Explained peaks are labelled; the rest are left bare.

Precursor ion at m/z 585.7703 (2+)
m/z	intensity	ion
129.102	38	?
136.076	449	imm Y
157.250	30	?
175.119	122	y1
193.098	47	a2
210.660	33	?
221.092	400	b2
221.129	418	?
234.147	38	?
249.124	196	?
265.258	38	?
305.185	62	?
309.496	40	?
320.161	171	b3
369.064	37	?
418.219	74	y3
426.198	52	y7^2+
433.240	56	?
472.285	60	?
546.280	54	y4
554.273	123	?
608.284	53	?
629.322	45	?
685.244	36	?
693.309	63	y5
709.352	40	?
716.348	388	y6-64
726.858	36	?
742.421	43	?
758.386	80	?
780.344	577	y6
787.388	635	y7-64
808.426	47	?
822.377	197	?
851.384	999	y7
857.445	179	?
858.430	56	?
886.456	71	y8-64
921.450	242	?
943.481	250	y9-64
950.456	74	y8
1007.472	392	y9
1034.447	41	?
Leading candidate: YGVASM[Oxidation]QGWR
Reliability: 99%
Theoretical neutral mass: 1169.5288 Da | Matched intensity: 68% | Cleavages seen: 8 of 9 | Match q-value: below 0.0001 | Neutral mass: 1169.526 Da | Residues whose order the peaks leave open: G8-W9

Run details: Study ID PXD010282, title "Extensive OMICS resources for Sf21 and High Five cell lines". The study's record names Spodoptera frugiperda and Trichoplusia ni. Proteogenomic resource study building genome assemblies and gene predictions for the insect cell lines Sf21 (Spodoptera frugiperda) and High Five (Trichoplusia ni). Deep proteomes of each cell line were acquired to validate predicted genes; there is no experimental treatment. Conditions of this sample: strain: High Five; material: cells; extract: tryptic peptides, high pH reversed-phase prefractionated; method: MaxQuant Andromeda peak list, HCD FTMS. Protease used: trypsin. Where isotope peaks gave a fragment's charge, it was converted to its singly charged m/z.